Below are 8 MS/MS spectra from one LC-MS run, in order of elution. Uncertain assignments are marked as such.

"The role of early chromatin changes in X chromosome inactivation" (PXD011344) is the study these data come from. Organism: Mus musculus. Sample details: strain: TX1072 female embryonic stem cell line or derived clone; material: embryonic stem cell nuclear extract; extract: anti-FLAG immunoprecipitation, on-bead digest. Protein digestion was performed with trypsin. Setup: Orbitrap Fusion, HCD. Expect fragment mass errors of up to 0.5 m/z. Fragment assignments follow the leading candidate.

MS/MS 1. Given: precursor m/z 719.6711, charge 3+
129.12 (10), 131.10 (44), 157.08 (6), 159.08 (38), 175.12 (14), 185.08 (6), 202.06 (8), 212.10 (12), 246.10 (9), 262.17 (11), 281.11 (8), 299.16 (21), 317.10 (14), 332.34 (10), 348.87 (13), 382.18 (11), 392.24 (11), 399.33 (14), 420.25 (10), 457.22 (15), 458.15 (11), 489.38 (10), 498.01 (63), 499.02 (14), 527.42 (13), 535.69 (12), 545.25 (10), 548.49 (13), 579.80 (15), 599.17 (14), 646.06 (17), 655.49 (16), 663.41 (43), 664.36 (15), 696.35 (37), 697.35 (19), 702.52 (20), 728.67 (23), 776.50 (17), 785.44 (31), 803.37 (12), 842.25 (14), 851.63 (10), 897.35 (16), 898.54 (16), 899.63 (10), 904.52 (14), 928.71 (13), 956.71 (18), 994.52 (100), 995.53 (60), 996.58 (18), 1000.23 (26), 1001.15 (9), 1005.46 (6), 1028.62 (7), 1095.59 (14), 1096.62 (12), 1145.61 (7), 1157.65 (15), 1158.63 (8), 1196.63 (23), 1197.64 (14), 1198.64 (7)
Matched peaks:
131.10 → a2
157.08 → y1-H2O
159.08 → b2
175.12 → y1
246.10 → b3
262.17 → y2
348.87 → y6(2+)
382.18 → y3-NH3
392.24 → y7(2+)
399.33 → y3
457.22 → b6-H2O
498.01 → y9(2+)
548.49 → y10(2+)
696.35 → y6
697.35 → y6 iso1
728.67 → y14(2+)
776.50 → y15-H2O(2+)
785.44 → y15(2+)
842.25 → y16(2+)
897.35 → y8
956.71 → y19(2+)
994.52 → y9
995.53 → y9 iso1
1000.23 → y20(2+)
1095.59 → y10
1145.61 → b13-H2O
1196.63 → y11
1197.64 → y11 iso1
ID: SASGGDLNGCVTTPNSPSLHSR (99%)
Mods: none
Explained intensity: 59%

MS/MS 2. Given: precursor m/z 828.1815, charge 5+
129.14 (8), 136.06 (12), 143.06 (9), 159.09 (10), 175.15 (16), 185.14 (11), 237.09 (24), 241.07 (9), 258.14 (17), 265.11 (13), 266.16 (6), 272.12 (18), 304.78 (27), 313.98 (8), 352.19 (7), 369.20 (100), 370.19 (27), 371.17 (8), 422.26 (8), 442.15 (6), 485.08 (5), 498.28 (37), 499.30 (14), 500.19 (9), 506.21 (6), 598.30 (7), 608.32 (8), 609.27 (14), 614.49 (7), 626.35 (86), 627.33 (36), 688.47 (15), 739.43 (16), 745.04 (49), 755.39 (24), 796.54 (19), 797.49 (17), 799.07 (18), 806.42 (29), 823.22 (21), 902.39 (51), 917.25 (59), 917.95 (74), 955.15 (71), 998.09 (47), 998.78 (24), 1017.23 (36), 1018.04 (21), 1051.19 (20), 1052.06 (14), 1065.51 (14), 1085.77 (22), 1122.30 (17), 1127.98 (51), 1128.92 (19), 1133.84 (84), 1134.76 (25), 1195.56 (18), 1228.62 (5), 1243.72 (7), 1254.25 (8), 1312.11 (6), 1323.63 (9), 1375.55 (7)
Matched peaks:
136.06 → imm. Y
175.15 → y1
185.14 → y3(2+)
237.09 → a2
265.11 → b2
272.12 → y2
313.98 → y5(2+)
352.19 → y3-NH3
369.20 → y3
370.19 → y3 iso1
442.15 → y8(2+)
498.28 → y4
499.30 → y4 iso1
506.21 → b4
608.32 → y5-H2O
609.27 → y5-NH3
614.49 → b10(2+)
626.35 → y5
627.33 → y5 iso1
739.43 → y6
796.54 → y7
799.07 → b20(3+)
917.25 → b24(3+)
955.15 → b16(2+) or b25(3+)
998.09 → b26(3+)
1017.23 → b27(3+)
1051.19 → b28(3+)
1085.77 → b29(3+)
1133.84 → b19(2+) or b31(3+)
1243.72 → y23(2+)
1375.55 → b24(2+)
ID: TYLQQHEETPASHEKEGYHQLNAGIEGCCSGIQEPPR (98%)
Mods: none
Explained intensity: 58%

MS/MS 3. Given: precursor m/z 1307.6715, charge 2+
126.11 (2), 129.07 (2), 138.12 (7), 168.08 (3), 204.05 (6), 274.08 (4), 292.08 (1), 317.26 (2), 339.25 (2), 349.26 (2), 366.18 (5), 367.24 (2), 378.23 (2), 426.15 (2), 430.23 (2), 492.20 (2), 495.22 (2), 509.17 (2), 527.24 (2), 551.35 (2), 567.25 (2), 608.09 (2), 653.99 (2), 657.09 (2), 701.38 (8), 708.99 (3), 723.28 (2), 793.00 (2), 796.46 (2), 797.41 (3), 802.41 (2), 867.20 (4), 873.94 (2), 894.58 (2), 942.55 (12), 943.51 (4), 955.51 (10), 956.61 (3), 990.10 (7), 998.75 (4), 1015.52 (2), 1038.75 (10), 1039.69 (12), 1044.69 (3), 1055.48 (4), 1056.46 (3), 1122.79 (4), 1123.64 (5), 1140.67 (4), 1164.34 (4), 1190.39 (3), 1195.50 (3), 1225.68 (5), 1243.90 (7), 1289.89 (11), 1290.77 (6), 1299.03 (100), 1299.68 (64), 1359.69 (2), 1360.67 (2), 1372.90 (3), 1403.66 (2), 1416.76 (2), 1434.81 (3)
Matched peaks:
317.26 → y3
430.23 → y4
701.38 → y7
942.55 → y10
943.51 → y10 iso1
1044.69 → y22(2+)
1243.90 → y26(2+)
1299.03 → precursor-H2O(2+)
ID: QPLTSPGSVSSSRDSSVPGSPSSIVAK (90%)
Mods: none
Explained intensity: 35%

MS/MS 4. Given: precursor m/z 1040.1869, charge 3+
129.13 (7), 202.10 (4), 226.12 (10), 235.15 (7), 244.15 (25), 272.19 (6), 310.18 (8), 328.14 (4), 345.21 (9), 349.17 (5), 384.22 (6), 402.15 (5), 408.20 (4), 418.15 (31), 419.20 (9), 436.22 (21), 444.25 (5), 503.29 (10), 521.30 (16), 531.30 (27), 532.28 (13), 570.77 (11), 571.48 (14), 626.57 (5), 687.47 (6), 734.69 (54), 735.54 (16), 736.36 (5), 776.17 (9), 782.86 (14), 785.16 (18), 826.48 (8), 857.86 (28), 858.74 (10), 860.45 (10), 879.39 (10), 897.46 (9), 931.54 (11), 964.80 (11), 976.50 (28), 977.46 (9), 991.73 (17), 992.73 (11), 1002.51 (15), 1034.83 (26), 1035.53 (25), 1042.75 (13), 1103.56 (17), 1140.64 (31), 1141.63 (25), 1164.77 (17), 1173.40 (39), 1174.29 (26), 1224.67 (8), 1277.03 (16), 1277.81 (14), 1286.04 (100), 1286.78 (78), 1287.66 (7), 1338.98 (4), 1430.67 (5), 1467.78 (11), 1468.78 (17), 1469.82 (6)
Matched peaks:
129.13 → y1-H2O
226.12 → y2-H2O
235.15 → b2
244.15 → y2
328.14 → y3-NH3
345.21 → y3
349.17 → b3
418.15 → b4-H2O
436.22 → b4
444.25 → y4
521.30 → a5
531.30 → b5-H2O
570.77 → y10(2+)
687.47 → y6
734.69 → y13(2+)
776.17 → b16(2+)
785.16 → y14(2+)
826.48 → b17(2+)
1140.64 → y10
1141.63 → y10 iso1
1173.40 → y23(2+)
1286.04 → y25(2+)
1467.78 → y13
ID: FSNSIPQPHAGNSAAATPTEPDLKDQVTPK (90%)
Mods: none
Explained intensity: 46%

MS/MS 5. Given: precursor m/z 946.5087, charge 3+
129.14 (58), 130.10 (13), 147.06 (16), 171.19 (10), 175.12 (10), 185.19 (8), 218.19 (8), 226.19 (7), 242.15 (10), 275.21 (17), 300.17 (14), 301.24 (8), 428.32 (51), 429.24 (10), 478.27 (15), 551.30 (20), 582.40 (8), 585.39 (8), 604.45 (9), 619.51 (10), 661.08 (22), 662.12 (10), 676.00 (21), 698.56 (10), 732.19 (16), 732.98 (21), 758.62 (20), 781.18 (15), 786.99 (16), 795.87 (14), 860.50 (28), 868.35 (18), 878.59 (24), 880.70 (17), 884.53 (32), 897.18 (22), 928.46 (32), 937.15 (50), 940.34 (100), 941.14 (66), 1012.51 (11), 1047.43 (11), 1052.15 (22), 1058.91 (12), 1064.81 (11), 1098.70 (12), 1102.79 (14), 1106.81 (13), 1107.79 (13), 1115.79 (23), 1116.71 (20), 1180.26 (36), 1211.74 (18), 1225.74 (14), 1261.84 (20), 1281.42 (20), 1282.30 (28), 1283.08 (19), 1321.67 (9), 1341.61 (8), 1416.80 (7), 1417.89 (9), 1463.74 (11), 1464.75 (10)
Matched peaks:
129.14 → y1-H2O
147.06 → y1
226.19 → y2-H2O
242.15 → b2
585.39 → y6-NH3
619.51 → b11(2+)
676.00 → b12(2+)
860.50 → y9
1098.70 → y21-H2O(2+)
1107.79 → y21(2+)
ID: KIIPTAVTM[+15.9949]EHISEKVSPSGNISSAPK (60%)

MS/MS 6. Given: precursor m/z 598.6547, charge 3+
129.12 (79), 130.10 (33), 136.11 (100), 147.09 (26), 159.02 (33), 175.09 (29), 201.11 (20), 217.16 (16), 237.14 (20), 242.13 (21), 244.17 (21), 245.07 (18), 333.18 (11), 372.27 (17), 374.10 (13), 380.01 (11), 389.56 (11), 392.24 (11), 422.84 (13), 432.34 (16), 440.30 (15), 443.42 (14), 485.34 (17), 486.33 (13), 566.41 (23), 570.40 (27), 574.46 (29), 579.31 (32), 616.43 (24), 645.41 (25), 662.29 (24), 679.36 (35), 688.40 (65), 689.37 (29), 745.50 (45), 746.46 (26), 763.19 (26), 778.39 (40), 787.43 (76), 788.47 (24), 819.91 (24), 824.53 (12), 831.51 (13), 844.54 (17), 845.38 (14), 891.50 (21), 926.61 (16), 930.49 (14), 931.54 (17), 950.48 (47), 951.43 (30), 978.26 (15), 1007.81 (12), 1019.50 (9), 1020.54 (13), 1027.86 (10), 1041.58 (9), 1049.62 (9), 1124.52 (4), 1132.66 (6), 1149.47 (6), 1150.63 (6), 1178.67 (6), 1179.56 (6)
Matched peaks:
129.12 → y1-H2O
136.11 → imm. Y
147.09 → y1
244.17 → y2 or b2
372.27 → y3
422.84 → y7(2+)
485.34 → y4
616.43 → y5
688.40 → b6
689.37 → b6 iso1
745.50 → y6
746.46 → y6 iso1
787.43 → b7
788.47 → b7 iso1
824.53 → b14(2+)
844.54 → y7
950.48 → b8
951.43 → b8 iso1
1049.62 → b9
1178.67 → b10
ID: SRTVEDVYVEMLKPK (99%)
Mods: none
Explained intensity: 47%

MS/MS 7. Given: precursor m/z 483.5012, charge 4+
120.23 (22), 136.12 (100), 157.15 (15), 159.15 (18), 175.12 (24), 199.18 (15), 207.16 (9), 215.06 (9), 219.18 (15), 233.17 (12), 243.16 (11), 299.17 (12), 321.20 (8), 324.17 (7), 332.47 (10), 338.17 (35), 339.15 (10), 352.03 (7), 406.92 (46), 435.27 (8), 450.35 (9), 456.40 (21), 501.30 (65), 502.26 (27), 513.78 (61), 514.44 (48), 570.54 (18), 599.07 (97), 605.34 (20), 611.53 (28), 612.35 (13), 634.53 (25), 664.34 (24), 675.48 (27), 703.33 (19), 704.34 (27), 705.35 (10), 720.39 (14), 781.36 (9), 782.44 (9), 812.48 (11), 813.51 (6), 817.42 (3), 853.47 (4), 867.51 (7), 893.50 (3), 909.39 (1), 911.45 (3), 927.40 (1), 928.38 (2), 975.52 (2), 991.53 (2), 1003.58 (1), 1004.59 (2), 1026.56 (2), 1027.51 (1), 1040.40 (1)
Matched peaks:
136.12 → imm. Y
157.15 → y1-H2O
175.12 → y1
321.20 → y2-NH3
338.17 → y2
406.92 → b6(2+)
456.40 → b7(2+)
501.30 → y3
502.26 → y3 iso1
513.78 → b8(2+)
570.54 → b9(2+)
599.07 → b10(2+)
634.53 → b11(2+)
664.34 → y4
675.48 → b5
812.48 → b6
813.51 → b6 iso1
893.50 → b7-H2O
911.45 → b7
1026.56 → b8
1027.51 → b8 iso1
ID: RYIIEHVDLGAYYYR (99%)
Mods: none
Explained intensity: 61%

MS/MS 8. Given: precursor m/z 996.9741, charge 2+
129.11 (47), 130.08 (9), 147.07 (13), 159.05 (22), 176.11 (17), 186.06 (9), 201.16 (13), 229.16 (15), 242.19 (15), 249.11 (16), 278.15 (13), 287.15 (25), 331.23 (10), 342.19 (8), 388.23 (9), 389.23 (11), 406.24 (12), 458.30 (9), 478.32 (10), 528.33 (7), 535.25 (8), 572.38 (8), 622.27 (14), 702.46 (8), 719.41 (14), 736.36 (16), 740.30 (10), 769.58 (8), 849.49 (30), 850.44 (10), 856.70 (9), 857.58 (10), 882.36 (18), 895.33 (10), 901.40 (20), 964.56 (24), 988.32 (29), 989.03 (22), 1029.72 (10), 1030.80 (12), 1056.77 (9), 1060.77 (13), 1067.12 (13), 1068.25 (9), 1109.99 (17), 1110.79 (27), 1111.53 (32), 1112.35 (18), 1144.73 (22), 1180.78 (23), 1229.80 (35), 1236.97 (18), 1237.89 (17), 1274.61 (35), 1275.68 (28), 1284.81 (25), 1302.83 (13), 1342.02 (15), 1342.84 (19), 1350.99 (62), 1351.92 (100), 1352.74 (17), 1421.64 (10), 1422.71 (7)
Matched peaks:
129.11 → y1-H2O
147.07 → y1
242.19 → b2
278.15 → y2
388.23 → y3-H2O
389.23 → y3-NH3
406.24 → y3
458.30 → b4
535.25 → y4
572.38 → b5
622.27 → y5
702.46 → b6-NH3
719.41 → b6
736.36 → y6
849.49 → y7
850.44 → y7 iso1
882.36 → b7
964.56 → y8
988.32 → precursor-H2O(2+)
1029.72 → b8
1111.53 → y9
1112.35 → y9 iso1
1144.73 → b9
1274.61 → y10
1275.68 → y10 iso1
1421.64 → y11
1422.71 → y11 iso1
ID: KISENFYFDLNSEQMK (99%)
Mods: none
Explained intensity: 41%